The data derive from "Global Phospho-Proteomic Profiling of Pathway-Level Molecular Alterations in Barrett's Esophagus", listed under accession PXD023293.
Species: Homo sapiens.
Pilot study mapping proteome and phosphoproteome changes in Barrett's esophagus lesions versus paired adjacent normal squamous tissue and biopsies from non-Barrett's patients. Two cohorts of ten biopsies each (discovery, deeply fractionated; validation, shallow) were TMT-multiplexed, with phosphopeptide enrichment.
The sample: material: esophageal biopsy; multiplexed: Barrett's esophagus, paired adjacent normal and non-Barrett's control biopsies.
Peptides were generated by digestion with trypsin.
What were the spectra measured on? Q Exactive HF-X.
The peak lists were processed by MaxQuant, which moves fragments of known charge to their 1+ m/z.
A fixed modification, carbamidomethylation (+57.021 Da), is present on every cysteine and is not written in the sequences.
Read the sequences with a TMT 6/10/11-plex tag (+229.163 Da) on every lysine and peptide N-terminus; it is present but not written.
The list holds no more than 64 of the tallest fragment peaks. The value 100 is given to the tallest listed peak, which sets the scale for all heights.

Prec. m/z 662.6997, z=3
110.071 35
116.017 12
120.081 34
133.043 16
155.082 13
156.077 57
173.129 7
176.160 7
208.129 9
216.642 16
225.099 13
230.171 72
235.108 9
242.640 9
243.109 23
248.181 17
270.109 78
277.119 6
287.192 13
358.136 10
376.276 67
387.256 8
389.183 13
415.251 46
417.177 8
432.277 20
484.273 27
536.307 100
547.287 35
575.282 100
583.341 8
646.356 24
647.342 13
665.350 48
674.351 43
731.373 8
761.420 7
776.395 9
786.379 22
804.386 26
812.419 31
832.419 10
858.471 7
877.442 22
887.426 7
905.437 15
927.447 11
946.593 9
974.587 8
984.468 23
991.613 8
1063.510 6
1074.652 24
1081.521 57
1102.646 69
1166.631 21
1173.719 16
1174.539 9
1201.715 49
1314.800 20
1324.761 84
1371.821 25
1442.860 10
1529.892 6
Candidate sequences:
- KLNCQVIGASVDSH (99%)
Modifications: only the fixed ones; Formula: C79[13C]8H146N22[15N]2O26S; From protein: Peroxiredoxin-1 (PRDX1, Q06830); Taxon: Homo sapiens; Specificity: one end was not made by the enzyme; Residues the ladder does not order: K1-C4
Annotation:
110.071 35 imm H
116.017 12 ?
120.081 34 ?
133.043 16 imm C(cam)
155.082 13 ?
156.077 57 y1
173.129 7 ?
176.160 7 ?
208.129 9 ?
216.642 16 ?
225.099 13 y2-H2O
230.171 72 tag ion
235.108 9 ?
242.640 9 ?
243.109 23 y2
248.181 17 ?
270.109 78 ?
277.119 6 ?
287.192 13 ?
358.136 10 y3
376.276 67 ?
387.256 8 ?
389.183 13 ?
415.251 46 ?
417.177 8 ?
432.277 20 ?
484.273 27 ?
536.307 100 ?
547.287 35 ?
575.282 100 ?
583.341 8 ?
646.356 24 ?
647.342 13 ?
665.350 48 ?
674.351 43 ?
731.373 8 ?
761.420 7 ?
776.395 9 ?
786.379 22 ?
804.386 26 ?
812.419 31 ?
832.419 10 ?
858.471 7 ?
877.442 22 ?
887.426 7 ?
905.437 15 ?
927.447 11 ?
946.593 9 a4
974.587 8 b4
984.468 23 ?
991.613 8 ?
1063.510 6 ?
1074.652 24 a5
1081.521 57 ?
1102.646 69 b5
1166.631 21 ?
1173.719 16 a6
1174.539 9 ?
1201.715 49 b6
1314.800 20 b7
1324.761 84 ?
1371.821 25 b8
1442.860 10 b9
1529.892 6 b10